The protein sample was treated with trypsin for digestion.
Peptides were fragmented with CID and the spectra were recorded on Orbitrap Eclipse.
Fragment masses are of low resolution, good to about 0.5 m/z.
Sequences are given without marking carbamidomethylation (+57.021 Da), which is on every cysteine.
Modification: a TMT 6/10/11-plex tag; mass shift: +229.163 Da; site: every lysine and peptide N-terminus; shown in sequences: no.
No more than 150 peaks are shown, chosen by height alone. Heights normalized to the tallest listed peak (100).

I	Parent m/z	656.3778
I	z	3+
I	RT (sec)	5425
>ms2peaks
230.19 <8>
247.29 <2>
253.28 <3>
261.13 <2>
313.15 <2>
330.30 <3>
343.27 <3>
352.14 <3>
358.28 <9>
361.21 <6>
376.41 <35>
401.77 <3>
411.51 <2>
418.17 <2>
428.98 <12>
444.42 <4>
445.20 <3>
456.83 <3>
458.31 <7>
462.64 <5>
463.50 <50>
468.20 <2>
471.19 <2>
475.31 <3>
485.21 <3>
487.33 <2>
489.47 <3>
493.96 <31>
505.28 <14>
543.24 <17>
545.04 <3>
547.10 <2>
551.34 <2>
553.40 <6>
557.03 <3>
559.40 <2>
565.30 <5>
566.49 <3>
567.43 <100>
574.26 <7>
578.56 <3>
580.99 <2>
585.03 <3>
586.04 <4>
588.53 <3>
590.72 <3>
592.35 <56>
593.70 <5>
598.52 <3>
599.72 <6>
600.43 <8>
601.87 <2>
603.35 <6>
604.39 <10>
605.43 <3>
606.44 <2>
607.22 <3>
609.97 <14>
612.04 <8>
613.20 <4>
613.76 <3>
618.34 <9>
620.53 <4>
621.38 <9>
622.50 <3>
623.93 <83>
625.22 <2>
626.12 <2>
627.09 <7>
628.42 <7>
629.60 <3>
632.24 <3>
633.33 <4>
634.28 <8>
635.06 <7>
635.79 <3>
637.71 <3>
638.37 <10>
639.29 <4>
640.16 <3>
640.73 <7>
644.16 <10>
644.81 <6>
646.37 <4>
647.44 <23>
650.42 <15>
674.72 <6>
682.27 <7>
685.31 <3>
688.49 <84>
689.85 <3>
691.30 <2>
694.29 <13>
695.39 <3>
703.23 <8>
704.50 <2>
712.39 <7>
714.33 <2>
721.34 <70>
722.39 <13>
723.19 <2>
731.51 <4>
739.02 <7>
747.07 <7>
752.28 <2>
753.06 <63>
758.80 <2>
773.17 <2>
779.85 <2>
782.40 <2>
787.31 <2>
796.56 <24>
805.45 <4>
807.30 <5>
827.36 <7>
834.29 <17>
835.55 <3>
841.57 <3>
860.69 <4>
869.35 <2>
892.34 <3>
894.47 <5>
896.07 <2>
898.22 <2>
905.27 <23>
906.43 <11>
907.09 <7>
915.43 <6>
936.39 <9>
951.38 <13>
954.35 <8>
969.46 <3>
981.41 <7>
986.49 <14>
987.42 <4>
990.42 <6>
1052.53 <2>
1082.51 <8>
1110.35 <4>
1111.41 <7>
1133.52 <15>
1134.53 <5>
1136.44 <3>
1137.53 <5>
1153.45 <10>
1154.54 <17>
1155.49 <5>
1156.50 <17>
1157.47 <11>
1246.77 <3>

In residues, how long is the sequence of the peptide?
Peptide length = 13 residues.

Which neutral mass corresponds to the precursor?
It is 1966.112 Da, since (m/z − 1.00728) × 3 gives that value.

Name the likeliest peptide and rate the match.
* LRSESIAFIEESK: high

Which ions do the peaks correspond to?
| m/z | ion |
|---|---|
| 343.27 | b1 |
| 358.28 | b4(2+) or y1-H2O |
| 376.41 | y1 |
| 463.50 | y2 |
| 493.96 | b7(2+) |
| 567.43 | b8(2+) |
| 592.35 | y3 |
| 623.93 | b9(2+) |
| 650.42 | parent-H2O(3+) |
| 688.49 | b10(2+) |
| 703.23 | y4-H2O |
| 721.34 | y4 |
| 722.39 | y4 isotope |
| 753.06 | b11(2+) |
| 796.56 | b12(2+) |
| 834.29 | y5 |
| 915.43 | b6 |
| 981.41 | y6 |
| 986.49 | b7 |
| 987.42 | b7 isotope |
| 1052.53 | y7 |
| 1133.52 | b8 |
| 1134.53 | b8 isotope |
| 1246.77 | b9 |

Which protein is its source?
Nitric oxide synthase 1 (Nos1, Q9Z0J4), residues 1408 to 1420.

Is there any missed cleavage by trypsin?
Number missed: 1, directly after R2.

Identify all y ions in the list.
y1, y2, y3, y4, y5, y6 and y7.

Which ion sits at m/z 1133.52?
At m/z 1133.52 the ion is b8, which denotes the first 8 residues (LRSESIAF), charge 1+.